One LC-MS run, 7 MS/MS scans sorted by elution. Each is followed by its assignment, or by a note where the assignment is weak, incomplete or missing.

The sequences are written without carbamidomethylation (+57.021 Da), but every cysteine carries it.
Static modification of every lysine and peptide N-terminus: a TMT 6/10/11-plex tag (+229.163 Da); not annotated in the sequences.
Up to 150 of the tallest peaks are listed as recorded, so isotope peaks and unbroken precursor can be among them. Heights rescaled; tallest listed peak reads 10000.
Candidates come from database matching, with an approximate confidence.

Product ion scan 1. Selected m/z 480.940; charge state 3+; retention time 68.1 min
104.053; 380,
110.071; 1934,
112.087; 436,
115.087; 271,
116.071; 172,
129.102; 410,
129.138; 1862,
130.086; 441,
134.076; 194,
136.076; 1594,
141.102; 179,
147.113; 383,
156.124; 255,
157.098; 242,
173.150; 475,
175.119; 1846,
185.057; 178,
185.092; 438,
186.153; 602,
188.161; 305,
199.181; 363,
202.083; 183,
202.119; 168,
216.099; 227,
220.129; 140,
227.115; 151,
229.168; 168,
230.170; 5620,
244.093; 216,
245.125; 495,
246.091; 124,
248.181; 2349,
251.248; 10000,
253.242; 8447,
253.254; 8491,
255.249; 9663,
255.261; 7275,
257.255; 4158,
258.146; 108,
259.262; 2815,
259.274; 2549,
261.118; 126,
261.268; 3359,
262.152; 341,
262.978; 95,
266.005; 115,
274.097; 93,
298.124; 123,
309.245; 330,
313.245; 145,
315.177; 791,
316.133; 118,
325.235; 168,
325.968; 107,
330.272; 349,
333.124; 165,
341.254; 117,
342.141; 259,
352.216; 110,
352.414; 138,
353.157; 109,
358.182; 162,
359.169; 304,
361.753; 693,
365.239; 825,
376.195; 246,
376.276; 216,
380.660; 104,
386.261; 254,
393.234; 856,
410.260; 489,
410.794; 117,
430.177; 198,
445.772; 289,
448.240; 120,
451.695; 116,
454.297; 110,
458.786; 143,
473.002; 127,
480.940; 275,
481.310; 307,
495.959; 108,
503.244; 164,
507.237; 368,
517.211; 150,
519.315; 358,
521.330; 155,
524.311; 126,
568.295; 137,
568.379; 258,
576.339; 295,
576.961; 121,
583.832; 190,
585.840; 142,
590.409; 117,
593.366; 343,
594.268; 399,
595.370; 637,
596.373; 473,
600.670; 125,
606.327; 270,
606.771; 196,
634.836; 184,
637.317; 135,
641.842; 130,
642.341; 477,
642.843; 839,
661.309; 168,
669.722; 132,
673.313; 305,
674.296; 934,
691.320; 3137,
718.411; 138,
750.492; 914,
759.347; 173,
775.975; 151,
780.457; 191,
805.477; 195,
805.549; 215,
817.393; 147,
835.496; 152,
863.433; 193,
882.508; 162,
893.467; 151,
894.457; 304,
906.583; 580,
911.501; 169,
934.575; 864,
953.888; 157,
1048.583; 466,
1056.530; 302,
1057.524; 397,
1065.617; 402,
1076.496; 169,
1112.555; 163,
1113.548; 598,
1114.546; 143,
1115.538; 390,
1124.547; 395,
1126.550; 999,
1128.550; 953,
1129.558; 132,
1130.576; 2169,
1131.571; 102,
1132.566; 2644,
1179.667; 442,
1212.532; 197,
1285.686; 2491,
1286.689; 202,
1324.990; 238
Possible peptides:
* YKPSMNSR - 90%
Elemental formula: C57[13C]8H107N15[15N]2O17S | Monoisotopic mass: 1439.7961 Da
Fragment assignments: 104.053 -> M immonium, 112.087 -> R-17 immonium, 129.138 -> reporter, 136.076 -> Y immonium, 175.119 -> y(1), 230.170 -> whole tag, 245.125 -> y(2)-17, 262.152 -> y(2), 358.182 -> y(3)-18, 359.169 -> y(3)-17, 365.239 -> a(1), 376.195 -> y(3), 393.234 -> b(1), 458.786 -> b(4)-18(2+), 480.940 -> p(3+), 507.237 -> y(4), 524.311 -> b(5)-18(2+), 594.268 -> y(5), 673.313 -> y(6)-18, 674.296 -> y(6)-17, 691.320 -> y(6), 750.492 -> b(2), 906.583 -> a(4), 934.575 -> b(4), 1048.583 -> y(7), 1065.617 -> b(5), 1179.667 -> b(6)

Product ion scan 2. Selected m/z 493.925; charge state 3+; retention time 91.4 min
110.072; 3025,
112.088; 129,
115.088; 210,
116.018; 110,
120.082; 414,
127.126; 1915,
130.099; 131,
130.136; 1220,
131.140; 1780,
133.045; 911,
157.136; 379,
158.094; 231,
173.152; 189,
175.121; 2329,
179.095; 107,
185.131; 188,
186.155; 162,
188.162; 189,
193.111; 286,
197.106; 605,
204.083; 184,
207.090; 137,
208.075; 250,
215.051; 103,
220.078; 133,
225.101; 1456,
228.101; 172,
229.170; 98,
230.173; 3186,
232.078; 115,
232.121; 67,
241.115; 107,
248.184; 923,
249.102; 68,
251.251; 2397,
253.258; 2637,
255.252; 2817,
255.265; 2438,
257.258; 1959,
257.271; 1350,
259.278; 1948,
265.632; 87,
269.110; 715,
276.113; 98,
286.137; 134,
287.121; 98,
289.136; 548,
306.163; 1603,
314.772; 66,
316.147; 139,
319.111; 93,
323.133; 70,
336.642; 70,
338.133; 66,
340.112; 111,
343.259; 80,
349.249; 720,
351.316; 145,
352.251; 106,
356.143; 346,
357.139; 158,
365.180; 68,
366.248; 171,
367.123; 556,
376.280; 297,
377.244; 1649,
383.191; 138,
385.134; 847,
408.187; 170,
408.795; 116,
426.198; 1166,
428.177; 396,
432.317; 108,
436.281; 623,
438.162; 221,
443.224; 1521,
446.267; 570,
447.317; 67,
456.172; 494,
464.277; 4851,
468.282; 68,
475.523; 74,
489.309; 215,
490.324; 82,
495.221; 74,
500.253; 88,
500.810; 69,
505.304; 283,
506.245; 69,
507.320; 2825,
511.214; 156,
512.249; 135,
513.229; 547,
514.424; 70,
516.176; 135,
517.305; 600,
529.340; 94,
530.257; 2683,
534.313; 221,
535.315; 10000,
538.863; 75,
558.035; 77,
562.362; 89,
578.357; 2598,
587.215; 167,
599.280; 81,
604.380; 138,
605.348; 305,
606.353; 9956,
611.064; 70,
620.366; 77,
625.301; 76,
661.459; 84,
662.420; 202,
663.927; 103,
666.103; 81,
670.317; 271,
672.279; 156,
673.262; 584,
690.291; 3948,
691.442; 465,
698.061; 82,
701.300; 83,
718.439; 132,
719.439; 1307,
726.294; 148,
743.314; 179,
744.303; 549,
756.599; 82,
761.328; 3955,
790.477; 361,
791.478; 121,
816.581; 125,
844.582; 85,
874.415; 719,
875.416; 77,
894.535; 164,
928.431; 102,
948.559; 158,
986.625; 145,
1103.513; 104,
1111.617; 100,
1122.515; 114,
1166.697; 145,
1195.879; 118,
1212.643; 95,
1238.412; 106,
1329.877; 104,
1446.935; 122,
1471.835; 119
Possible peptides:
* FSAALACSHMR - 90%
Elemental formula: C60[13C]4H103N18[15N]O17S2 | Monoisotopic mass: 1478.7325 Da
Fragment assignments: 110.072 -> H immonium, 112.088 -> R-17 immonium, 120.082 -> F immonium, 127.126 -> reporter, 130.136 -> reporter, 131.140 -> reporter, 133.045 -> C(cam) immonium, 157.136 -> int AL-28, 158.094 -> y(1)-17, 175.121 -> y(1), 185.131 -> int AL, 197.106 -> int SH-28, 204.083 -> int AC-28, 207.090 -> int SH-18, 225.101 -> int SH, 230.173 -> whole tag, 232.078 -> int AC, 241.115 -> int HM-28, 265.632 -> y(4)(2+), 269.110 -> int HM, 289.136 -> y(2)-17, 306.163 -> y(2), 319.111 -> int ACS, 336.642 -> y(5)-18(2+), 338.133 -> int SHM-18, 349.249 -> a(1), 356.143 -> int SHM, 367.123 -> int CSH-18, 377.244 -> b(1), 385.134 -> int CSH, 426.198 -> y(3)-17, 436.281 -> a(2), 443.224 -> y(3), 446.267 -> b(2)-18, 456.172 -> int ACSH, 464.277 -> b(2), 507.320 -> a(3), 512.249 -> y(4)-18, 513.229 -> y(4)-17, 516.176 -> int CSHM, 517.305 -> b(3)-18, 530.257 -> y(4), 535.315 -> b(3), 578.357 -> a(4), 606.353 -> b(4), 672.279 -> y(5)-18, 673.262 -> y(5)-17, 690.291 -> y(5), 691.442 -> a(5), 719.439 -> b(5), 743.314 -> y(6)-18, 744.303 -> y(6)-17, 761.328 -> y(6), 790.477 -> b(6), 791.478 -> b(6)+i, 874.415 -> y(7), 875.416 -> y(7)+i, 928.431 -> y(8)-17

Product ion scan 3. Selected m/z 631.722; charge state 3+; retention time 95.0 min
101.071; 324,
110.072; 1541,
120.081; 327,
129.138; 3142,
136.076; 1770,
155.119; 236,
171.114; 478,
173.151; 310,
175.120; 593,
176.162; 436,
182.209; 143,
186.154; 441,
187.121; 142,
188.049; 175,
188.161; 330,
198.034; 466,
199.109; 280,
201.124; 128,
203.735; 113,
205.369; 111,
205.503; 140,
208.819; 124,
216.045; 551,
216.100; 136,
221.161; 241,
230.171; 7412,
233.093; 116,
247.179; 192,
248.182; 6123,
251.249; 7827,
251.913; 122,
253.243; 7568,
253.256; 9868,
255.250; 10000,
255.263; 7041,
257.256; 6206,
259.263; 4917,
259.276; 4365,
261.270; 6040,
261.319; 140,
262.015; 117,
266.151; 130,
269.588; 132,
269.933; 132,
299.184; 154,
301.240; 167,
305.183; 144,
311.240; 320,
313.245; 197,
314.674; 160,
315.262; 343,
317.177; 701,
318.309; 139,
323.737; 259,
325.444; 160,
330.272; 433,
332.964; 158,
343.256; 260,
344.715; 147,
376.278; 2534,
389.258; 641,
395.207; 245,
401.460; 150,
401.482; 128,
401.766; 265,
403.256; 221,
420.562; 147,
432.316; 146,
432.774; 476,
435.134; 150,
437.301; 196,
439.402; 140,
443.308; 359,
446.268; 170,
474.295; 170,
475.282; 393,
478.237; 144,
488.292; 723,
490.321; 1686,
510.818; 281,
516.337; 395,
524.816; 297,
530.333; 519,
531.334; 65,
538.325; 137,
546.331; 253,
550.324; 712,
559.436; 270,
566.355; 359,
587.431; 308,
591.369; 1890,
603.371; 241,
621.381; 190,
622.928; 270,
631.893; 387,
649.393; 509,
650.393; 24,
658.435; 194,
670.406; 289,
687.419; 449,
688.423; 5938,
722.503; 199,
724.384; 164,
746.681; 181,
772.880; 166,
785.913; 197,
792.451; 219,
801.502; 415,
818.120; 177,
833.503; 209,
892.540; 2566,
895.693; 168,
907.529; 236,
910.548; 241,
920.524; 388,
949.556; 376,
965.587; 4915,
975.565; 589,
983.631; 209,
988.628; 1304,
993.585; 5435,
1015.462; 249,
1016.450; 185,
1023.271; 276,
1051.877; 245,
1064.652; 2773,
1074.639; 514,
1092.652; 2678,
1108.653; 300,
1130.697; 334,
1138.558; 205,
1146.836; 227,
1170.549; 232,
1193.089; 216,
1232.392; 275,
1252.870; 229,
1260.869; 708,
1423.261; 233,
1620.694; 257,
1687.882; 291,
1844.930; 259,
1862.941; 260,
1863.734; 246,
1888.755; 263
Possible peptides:
* KSMSTVIPTNK - 99%
Elemental formula: C75[13C]12H152N17[15N]3O23S | Monoisotopic mass: 1892.1374 Da
Fragment assignments: 129.138 -> reporter, 230.171 -> whole tag, 344.715 -> y(4)(2+), 376.278 -> y(1), 403.256 -> b(3)(2+), 488.292 -> b(5)-18(2+), 490.321 -> y(2), 559.436 -> a(1), 587.431 -> b(1), 591.369 -> y(3), 603.371 -> b(7)(2+), 670.406 -> y(4)-18, 688.423 -> y(4), 801.502 -> y(5), 892.540 -> b(4), 965.587 -> a(5), 993.585 -> b(5), 1074.639 -> b(6)-18, 1092.652 -> b(6)

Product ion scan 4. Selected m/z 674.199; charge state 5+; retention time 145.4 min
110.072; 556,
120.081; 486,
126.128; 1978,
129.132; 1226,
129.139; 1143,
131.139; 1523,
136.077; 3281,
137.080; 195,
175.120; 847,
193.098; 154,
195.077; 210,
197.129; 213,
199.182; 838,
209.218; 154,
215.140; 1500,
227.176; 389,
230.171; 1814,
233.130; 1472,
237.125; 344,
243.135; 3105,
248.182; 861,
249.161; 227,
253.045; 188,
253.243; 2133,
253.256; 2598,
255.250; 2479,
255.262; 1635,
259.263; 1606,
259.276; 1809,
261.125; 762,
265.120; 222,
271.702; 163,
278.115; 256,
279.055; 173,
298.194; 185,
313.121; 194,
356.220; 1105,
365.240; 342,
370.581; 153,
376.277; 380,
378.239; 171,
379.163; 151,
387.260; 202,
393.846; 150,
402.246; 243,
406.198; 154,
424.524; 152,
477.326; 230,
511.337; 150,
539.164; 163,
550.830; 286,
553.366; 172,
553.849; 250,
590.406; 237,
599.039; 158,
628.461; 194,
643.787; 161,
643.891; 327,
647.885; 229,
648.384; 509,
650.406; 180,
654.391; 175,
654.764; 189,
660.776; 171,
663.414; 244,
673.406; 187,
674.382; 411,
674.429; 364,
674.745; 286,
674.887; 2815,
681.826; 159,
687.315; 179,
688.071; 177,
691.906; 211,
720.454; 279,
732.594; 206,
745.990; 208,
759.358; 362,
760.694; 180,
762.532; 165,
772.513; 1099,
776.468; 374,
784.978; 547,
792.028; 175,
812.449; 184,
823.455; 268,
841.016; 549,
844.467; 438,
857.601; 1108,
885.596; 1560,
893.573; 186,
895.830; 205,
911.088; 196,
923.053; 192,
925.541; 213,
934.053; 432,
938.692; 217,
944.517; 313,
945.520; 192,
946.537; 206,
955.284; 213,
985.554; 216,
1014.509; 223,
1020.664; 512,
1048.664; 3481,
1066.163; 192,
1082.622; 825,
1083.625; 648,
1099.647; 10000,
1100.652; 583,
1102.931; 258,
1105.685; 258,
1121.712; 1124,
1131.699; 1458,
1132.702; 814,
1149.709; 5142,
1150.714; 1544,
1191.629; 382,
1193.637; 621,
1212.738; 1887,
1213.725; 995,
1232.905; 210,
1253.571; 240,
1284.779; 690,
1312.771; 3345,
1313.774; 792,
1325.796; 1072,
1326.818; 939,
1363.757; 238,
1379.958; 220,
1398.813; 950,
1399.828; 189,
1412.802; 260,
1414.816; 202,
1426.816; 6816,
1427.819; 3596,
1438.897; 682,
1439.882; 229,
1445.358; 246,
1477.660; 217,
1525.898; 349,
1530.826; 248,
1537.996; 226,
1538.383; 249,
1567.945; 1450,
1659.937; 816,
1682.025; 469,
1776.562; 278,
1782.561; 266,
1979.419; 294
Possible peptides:
* KGQLYTYNPYIEIIIPNKENIR - 99%
Elemental formula: C148[13C]12H255N34[15N]3O41 | Monoisotopic mass: 3365.9320 Da
Fragment assignments: 126.128 -> reporter, 129.132 -> reporter, 129.139 -> reporter, 131.139 -> reporter, 136.077 -> Y immonium, 137.080 -> Y immonium+i, 175.120 -> y(1), 199.182 -> int II-28, 215.140 -> int IE-28, 227.176 -> int II, 230.171 -> whole tag, 233.130 -> int PY-28, 237.125 -> int YT-28, 243.135 -> int IE, 261.125 -> int PY, 265.120 -> int YT, 278.115 -> int YN, 356.220 -> int IEI, 378.239 -> b(3)-17(2+), 379.163 -> int TYN, 402.246 -> y(3), 406.198 -> int YIE, 647.885 -> b(7)-18(2+), 648.384 -> b(7)-17(2+), 663.414 -> y(9)(2+), 772.513 -> b(3), 812.449 -> int PNKEN, 841.016 -> y(12)(2+), 857.601 -> a(4), 885.596 -> b(4), 925.541 -> int PNKENI, 985.554 -> y(6)-17, 1020.664 -> a(5), 1048.664 -> b(5), 1082.622 -> y(7)-17, 1083.625 -> y(7)-17+i, 1099.647 -> y(7), 1100.652 -> y(7)+i, 1121.712 -> a(6), 1131.699 -> b(6)-18, 1132.702 -> b(6)-18+i, 1149.709 -> b(6), 1150.714 -> b(6)+i, 1212.738 -> y(8), 1284.779 -> a(7), 1312.771 -> b(7), 1313.774 -> b(7)+i, 1325.796 -> y(9), 1398.813 -> a(8), 1399.828 -> a(8)+i, 1426.816 -> b(8), 1427.819 -> b(8)+i, 1438.897 -> y(10), 1567.945 -> y(11)

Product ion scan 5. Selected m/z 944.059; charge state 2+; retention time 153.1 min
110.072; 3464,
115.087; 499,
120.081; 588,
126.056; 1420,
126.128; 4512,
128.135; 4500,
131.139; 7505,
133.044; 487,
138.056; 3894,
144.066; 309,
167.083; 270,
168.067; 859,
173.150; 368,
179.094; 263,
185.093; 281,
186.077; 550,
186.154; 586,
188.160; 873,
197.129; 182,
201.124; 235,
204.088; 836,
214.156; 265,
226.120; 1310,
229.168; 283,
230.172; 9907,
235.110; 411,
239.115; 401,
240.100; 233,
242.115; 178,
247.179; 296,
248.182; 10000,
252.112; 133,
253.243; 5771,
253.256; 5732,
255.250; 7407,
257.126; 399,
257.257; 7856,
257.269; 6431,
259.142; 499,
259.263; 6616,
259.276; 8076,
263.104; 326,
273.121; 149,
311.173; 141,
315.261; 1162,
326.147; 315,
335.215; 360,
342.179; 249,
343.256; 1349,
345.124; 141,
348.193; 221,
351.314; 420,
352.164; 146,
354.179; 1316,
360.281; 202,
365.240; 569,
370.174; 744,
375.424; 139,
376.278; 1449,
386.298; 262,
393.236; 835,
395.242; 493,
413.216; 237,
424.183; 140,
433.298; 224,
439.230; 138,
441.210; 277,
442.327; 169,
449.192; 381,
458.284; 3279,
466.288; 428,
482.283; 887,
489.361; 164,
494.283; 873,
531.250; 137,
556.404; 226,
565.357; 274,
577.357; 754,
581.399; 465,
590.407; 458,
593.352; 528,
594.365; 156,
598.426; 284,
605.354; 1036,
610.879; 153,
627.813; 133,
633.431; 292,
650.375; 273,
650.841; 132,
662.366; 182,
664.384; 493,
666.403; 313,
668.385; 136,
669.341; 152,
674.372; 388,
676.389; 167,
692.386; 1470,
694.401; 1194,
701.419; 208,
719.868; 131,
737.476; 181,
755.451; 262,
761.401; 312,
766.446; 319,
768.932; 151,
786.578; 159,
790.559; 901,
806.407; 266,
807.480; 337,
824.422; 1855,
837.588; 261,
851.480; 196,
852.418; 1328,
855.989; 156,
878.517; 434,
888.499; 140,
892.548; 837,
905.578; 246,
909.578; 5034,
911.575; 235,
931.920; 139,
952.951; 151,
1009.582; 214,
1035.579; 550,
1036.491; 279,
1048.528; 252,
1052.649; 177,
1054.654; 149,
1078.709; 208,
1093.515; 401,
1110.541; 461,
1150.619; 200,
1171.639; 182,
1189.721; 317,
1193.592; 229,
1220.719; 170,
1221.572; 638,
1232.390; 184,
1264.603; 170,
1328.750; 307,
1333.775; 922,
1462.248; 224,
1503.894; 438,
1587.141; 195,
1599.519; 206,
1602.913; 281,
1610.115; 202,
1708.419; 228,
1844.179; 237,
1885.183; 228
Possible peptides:
* YTVTLAGTNFTIK - 90%
Elemental formula: C82[13C]8H145N17[15N]2O24 | Monoisotopic mass: 1886.0919 Da
Fragment assignments: 120.081 -> F immonium, 126.128 -> reporter, 128.135 -> reporter, 131.139 -> reporter, 230.172 -> whole tag, 365.240 -> a(1), 376.278 -> y(1), 393.236 -> b(1), 466.288 -> a(2), 489.361 -> y(2), 494.283 -> b(2), 565.357 -> a(3), 590.407 -> y(3), 593.352 -> b(3), 666.403 -> a(4), 676.389 -> b(4)-18, 694.401 -> b(4), 737.476 -> y(4), 807.480 -> b(5), 878.517 -> b(6), 1009.582 -> y(7)

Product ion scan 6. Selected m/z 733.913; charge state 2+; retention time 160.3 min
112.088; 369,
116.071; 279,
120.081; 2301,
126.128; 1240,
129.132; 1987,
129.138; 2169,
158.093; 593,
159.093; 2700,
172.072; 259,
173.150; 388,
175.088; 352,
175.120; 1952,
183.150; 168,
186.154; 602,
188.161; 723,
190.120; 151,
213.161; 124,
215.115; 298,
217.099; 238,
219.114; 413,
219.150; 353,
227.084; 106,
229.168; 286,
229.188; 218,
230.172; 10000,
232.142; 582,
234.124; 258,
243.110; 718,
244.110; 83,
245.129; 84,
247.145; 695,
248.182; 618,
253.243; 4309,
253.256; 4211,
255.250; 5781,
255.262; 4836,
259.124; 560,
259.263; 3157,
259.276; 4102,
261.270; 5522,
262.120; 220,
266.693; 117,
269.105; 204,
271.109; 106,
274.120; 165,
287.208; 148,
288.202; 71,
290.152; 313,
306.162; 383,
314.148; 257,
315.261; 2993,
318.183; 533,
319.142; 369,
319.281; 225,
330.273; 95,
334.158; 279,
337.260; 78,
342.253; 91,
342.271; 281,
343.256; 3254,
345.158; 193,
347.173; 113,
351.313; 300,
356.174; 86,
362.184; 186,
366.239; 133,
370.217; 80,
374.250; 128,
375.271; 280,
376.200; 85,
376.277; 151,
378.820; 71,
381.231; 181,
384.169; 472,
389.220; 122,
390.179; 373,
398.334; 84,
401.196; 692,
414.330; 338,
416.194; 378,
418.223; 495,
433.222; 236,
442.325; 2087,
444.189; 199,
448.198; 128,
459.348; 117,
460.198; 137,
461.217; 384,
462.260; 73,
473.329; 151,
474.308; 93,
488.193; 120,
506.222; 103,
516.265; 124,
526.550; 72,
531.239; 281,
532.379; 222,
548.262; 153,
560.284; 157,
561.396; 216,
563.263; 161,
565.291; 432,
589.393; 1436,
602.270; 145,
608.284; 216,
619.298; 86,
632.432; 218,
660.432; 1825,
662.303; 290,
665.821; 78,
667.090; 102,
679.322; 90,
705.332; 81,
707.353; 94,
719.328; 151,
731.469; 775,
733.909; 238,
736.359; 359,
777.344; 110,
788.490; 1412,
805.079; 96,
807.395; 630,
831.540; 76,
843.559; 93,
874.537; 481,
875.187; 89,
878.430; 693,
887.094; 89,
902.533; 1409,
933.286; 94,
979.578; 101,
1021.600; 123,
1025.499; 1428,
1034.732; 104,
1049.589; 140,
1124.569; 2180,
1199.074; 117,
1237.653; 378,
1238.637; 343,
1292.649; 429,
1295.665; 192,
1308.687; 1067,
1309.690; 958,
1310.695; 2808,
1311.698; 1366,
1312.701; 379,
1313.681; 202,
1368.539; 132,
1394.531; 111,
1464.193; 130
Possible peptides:
* IVFAAGNFWGR - 99%
Elemental formula: C68[13C]4H104N17[15N]O15 | Monoisotopic mass: 1465.8033 Da
Fragment assignments: 112.088 -> R-17 immonium, 120.081 -> F immonium, 126.128 -> reporter, 129.132 -> reporter, 129.138 -> reporter, 158.093 -> y(1)-17, 159.093 -> W immonium, 175.120 -> y(1), 215.115 -> y(2)-17, 230.172 -> whole tag, 232.142 -> y(2), 243.110 -> int AGN, 290.152 -> int FAA, 314.148 -> int AAGN, 315.261 -> a(1), 318.183 -> int VFA, 319.142 -> int GNF, 343.256 -> b(1), 347.173 -> int FAAG, 389.220 -> int VFAA, 390.179 -> int AGNF, 401.196 -> y(3)-17, 414.330 -> a(2), 418.223 -> y(3), 442.325 -> b(2), 448.198 -> int NFW, 548.262 -> y(4)-17, 561.396 -> a(3), 565.291 -> y(4), 589.393 -> b(3), 632.432 -> a(4), 660.432 -> b(4), 662.303 -> y(5)-17, 719.328 -> y(6)-17, 731.469 -> b(5), 733.909 -> p(2+), 736.359 -> y(6), 788.490 -> b(6), 807.395 -> y(7), 874.537 -> a(7), 878.430 -> y(8), 902.533 -> b(7), 1025.499 -> y(9), 1124.569 -> y(10)

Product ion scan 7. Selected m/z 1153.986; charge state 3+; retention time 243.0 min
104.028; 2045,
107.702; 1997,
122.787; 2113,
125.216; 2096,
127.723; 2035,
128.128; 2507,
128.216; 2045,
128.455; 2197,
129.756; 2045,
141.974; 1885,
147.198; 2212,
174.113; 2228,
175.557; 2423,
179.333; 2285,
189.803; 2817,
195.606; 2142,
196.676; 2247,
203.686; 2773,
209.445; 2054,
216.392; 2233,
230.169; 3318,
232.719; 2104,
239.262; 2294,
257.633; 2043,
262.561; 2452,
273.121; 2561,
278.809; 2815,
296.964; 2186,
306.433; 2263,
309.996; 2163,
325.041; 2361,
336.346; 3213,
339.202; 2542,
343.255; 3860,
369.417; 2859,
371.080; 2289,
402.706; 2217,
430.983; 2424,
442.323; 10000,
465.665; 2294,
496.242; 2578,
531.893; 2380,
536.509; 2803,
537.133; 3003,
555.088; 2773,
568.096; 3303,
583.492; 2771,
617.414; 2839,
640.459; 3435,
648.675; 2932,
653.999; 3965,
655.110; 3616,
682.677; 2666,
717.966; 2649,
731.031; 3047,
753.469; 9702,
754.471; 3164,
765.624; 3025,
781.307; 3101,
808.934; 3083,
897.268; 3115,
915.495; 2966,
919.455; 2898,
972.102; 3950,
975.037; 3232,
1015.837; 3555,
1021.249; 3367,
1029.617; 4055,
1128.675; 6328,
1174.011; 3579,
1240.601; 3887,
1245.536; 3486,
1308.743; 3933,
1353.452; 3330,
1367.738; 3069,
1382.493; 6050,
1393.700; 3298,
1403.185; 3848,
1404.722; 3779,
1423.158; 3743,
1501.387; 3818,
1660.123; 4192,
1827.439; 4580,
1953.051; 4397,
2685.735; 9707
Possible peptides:
* IVPVDIYVPGCPPTAEALLYGFLQLQK - 60%
Fragment assignments: 128.128 -> reporter, 230.169 -> whole tag, 343.255 -> b(1), 442.323 -> b(2), 617.414 -> y(3), 753.469 -> b(5), 754.471 -> b(5)+i, 1029.617 -> b(7), 1128.675 -> b(8)

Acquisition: Sample source (organism): Mytilus galloprovincialis. Conditions of this sample: material: oocytes; multiplexed conditions: seawater control, DMSO 1.5 M, ethylene glycol 1.5 M, each cryoprotectant with flash freezing or monitored slow freezing; fraction: 8. The peptides come from proteins digested with trypsin. Mass spectrometer used: LTQ Orbitrap Elite.